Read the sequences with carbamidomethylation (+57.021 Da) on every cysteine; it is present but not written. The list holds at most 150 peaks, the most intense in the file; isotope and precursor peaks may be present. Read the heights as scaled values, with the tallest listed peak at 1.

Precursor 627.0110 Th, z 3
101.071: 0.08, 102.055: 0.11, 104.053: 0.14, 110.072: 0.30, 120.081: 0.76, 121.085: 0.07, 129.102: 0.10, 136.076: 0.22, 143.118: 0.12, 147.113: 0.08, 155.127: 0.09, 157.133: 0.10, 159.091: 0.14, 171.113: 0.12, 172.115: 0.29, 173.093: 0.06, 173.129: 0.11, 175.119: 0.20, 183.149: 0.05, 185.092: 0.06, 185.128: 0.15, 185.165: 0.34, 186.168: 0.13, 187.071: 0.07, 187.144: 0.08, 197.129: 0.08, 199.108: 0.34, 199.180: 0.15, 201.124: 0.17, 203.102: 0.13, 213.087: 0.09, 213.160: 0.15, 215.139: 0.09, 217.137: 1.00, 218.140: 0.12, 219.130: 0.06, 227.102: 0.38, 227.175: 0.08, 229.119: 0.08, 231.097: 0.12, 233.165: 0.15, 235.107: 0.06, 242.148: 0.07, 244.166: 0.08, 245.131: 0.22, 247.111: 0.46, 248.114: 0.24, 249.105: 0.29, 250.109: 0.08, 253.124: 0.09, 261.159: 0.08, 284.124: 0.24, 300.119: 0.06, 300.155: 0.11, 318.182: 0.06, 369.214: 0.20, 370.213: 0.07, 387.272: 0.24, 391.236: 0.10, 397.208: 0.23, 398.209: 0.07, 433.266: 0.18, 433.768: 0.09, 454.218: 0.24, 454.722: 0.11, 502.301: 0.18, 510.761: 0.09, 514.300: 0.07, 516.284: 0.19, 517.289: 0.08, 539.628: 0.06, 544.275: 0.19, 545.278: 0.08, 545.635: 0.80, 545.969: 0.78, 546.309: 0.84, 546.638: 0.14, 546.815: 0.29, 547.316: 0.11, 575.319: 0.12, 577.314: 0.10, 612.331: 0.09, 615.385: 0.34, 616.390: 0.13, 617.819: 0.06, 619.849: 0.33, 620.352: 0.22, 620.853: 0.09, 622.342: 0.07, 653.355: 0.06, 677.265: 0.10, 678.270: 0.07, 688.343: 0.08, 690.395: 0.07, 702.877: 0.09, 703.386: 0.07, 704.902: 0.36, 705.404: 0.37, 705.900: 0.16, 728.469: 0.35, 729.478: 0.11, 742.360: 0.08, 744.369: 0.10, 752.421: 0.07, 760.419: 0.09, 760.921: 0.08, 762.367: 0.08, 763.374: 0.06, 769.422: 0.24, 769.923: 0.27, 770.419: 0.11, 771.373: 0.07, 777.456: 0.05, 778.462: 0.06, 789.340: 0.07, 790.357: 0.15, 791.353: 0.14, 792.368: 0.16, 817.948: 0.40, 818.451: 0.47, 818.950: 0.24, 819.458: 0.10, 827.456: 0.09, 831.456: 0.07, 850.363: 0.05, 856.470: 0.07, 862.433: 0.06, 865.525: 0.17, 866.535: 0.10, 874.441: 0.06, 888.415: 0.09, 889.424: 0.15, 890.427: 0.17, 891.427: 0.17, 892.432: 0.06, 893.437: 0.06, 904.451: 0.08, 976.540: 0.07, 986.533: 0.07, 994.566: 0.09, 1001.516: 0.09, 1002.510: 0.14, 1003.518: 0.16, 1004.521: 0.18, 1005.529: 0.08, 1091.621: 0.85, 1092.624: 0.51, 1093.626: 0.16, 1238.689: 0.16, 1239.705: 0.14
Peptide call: MLPEGLFPEHLIDVLR - confident
Modifications: none | Formula: C87H139N21O23S | Monoisotopic mass: 1878.0073 Da | From protein: Atypical kinase COQ8A, mitochondrial (COQ8A, Q8NI60) | Protein positions: 384-399 | Taxon: Homo sapiens | Observed mass: 1878.011 Da | Order not shown by the fragments: M1-L2, G5-L6, V14-L15
Labelled peaks:
175.119,y1 +R
387.272,y3 +VL
502.301,y4 +D
615.385,y5 +I
728.469,y6 +L
865.525,y7 +H
433.266,y7^2
994.566,y8 +E
1091.621,y9 +P
1238.689,y10 +F
619.849,y10^2
704.902,y12^2 +GL
769.422,y13^2 +E
817.948,y14^2 +P
545.635,y14^3
245.131,b2 +ML
760.419,y13-18^2
217.137,a2
284.124,PEG internal
300.155,EGL internal
318.182,GLF internal
397.208,LPEG internal
544.275,PEGLF internal
102.055,immonium E
104.053,immonium M
110.072,immonium H
120.081,immonium F
121.085,immonium F isotope
218.140,a2 isotope
398.209,LPEG internal isotope
433.768,y7^2 isotope
545.278,PEGLF internal isotope
545.969,y14^3 isotope
546.309,y14^3 2nd isotope
546.638,y14^3 3rd isotope
616.390,y5 isotope
620.352,y10^2 isotope
620.853,y10^2 2nd isotope
705.404,y12^2 isotope
705.900,y12^2 2nd isotope
729.478,y6 isotope
760.921,y13-18^2 isotope
769.923,y13^2 isotope
770.419,y13^2 2nd isotope
818.451,y14^2 isotope
818.950,y14^2 2nd isotope
819.458,y14^2 3rd isotope
866.535,y7 isotope
1092.624,y9 isotope
1093.626,y9 2nd isotope

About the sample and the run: Organism: Homo sapiens. Experimental condition: material: prostate tissue, FFPE radical prostatectomy; extract: whole cell protein extract, FASP digest; method: super-SILAC spike-in, SAX fractionation, Q Exactive. Frag. method: HCD.